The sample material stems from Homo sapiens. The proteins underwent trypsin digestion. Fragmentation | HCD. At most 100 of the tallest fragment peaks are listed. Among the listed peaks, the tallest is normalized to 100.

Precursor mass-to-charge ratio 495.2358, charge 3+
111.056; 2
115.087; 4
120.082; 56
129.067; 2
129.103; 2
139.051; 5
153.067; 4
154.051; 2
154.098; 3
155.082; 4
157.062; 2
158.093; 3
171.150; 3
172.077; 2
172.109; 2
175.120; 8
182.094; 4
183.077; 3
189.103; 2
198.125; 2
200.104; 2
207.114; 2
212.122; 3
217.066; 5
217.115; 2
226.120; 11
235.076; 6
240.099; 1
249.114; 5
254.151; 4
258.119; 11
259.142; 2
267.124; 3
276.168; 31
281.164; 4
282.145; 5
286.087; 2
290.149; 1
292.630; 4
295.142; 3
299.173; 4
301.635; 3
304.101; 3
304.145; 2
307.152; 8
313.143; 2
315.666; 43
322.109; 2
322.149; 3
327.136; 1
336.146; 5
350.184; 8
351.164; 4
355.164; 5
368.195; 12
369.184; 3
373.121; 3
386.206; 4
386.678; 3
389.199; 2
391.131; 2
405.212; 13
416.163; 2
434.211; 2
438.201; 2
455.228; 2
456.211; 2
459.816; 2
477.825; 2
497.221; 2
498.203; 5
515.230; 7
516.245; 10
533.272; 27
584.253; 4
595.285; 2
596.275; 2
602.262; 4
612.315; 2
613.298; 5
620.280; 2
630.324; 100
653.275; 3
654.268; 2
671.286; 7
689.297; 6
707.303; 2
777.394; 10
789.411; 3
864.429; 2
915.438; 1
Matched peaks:
* 175.120 = y1 +R
* 276.168 = y2 +T
* 405.212 = y3 +E
* 533.272 = y4 +Q
* 630.324 = y5 +P
* 315.666 = y5^2
* 777.394 = y6 +F
* 389.199 = y6^2
* 864.429 = y7 +S
* 200.104 = b2 +QA
* 299.173 = b3 +V
* 386.206 = b4 +S
* 620.280 = b6 +M[Oxidation]S
* 707.303 = b7 +S
* 158.093 = y1-17
* 259.142 = y2-17
* 516.245 = y4-17
* 612.315 = y5-18
* 613.298 = y5-17
* 307.152 = y5-17^2
* 182.094 = b2-18
* 183.077 = b2-17
* 281.164 = b3-18
* 282.145 = b3-17
* 368.195 = b4-18
* 515.230 = b5-18
* 602.262 = b6-18
* 689.297 = b7-18
* 172.109 = a2
* 198.125 = PQ-28 internal
* 217.066 = SM[Oxidation]-18 internal
* 226.120 = PQ internal
* 235.076 = SM[Oxidation] internal
* 322.109 = SM[Oxidation]S internal
* 355.164 = PQE internal
* 456.211 = PQET internal
* 120.082 = immonium F
Assignment: QAVSM[Oxidation]SSFPQETR
Confidence in the match: 0.99
Molecular formula: C61H98N18O23S; Theoretical neutral mass: 1482.6773 Da; Cleavages seen: 10 of 12; Organism: Homo sapiens; Order taken from the database: Q1-A2, M5-S6